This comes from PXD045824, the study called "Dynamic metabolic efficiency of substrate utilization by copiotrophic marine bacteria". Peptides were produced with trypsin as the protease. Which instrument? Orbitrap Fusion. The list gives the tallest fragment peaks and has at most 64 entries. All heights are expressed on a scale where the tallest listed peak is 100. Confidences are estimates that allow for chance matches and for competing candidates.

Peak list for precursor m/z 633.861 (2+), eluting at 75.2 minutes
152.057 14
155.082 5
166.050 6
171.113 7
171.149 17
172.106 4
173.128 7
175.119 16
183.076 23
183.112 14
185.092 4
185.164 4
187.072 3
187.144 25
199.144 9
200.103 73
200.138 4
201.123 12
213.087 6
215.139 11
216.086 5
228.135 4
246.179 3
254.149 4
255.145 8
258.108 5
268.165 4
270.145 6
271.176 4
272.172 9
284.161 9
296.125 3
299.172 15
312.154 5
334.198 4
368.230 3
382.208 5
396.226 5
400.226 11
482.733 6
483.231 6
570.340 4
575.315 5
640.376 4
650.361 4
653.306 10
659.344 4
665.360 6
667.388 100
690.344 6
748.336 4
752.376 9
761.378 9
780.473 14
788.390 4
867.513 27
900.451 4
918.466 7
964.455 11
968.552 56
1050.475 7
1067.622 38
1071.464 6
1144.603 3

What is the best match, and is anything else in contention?
AQVTSLPGLGAPR (confidence 0.99)

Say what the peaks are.
- y1, 175.119
- y2, 272.172
- y6, 570.340
- y7, 667.388
- y7 2+, 334.198
- y8, 780.473
- y9, 867.513
- y10, 968.552
- y11, 1067.622
- b2, 200.103
- b3, 299.172
- y2-NH3, 255.145
- y7-NH3, 650.361
- b2-NH3, 183.076
- b4-H2O, 382.208
- a2, 172.106
- a3, 271.176
- int. PG, 155.082
- int. GL, 171.113
- int. VT-CO, 173.128
- int. VT-H2O, 183.112
- int. QV-CO, 200.138
- int. VT, 201.123
- int. QV, 228.135
- int. LPG, 268.165
- int. PGLGA, 396.226

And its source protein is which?
ABC transporter, permease protein (SPO1496, Q5LTB8, Ruegeria pomeroyi), residues 104 to 116.

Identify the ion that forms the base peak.
m/z 667.388, ion y7, the last 7 residues (PGLGAPR), charge 1+.

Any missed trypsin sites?
No missed cleavages.

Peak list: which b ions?
b2 and b3.